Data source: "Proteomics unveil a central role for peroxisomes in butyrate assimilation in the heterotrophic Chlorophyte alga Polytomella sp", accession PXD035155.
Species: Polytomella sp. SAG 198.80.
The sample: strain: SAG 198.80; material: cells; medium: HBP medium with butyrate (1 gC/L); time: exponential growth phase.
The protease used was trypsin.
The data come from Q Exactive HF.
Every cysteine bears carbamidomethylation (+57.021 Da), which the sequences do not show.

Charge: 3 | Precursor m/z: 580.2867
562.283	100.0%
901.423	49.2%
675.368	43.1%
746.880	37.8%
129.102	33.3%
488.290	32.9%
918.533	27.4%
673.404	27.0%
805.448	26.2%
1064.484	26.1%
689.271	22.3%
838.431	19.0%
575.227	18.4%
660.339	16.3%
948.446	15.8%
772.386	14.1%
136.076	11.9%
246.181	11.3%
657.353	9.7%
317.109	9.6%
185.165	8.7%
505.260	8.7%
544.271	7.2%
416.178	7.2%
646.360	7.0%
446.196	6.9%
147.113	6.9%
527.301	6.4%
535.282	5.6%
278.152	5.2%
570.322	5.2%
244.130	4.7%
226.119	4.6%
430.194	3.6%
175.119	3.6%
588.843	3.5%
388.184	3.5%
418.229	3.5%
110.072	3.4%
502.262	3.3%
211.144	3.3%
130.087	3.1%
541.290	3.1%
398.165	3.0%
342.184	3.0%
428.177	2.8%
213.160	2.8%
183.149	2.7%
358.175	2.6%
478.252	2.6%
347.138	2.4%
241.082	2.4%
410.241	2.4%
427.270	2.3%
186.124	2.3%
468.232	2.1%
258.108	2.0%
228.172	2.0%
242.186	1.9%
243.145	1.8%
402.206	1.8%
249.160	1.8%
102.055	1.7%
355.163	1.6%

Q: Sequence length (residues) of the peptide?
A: Peptide length = 16 residues.

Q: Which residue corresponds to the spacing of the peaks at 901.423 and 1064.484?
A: Gap 163.061: tyrosine (Y), residue mass 163.063.

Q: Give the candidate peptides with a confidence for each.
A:
1. VINKDSDEYIGSGDVK (99%)

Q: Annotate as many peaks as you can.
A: 102.055 = immonium E, 129.102 = y1-H2O, 130.087 = y1-NH3, 136.076 = immonium Y, 147.113 = y1, 185.165 = a2, 213.160 = b2, 228.172 = y2-H2O, 243.145 = int. NK, 244.130 = y5-H2O^2, 246.181 = y2, 317.109 = int. GSGD, 418.229 = y4, 505.260 = y5, 544.271 = y6-H2O, 562.283 = y6, 570.322 = b5, 657.353 = b6, 675.368 = y7, 772.386 = b7, 838.431 = y8, 901.423 = b8, 1064.484 = b9

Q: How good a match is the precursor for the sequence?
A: The expected m/z is 580.2880, making the error -2.2 ppm.

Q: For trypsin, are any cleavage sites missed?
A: Number missed: 1, directly after K4.

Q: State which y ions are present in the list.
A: y1, y2, y4, y5, y6, y7 and y8.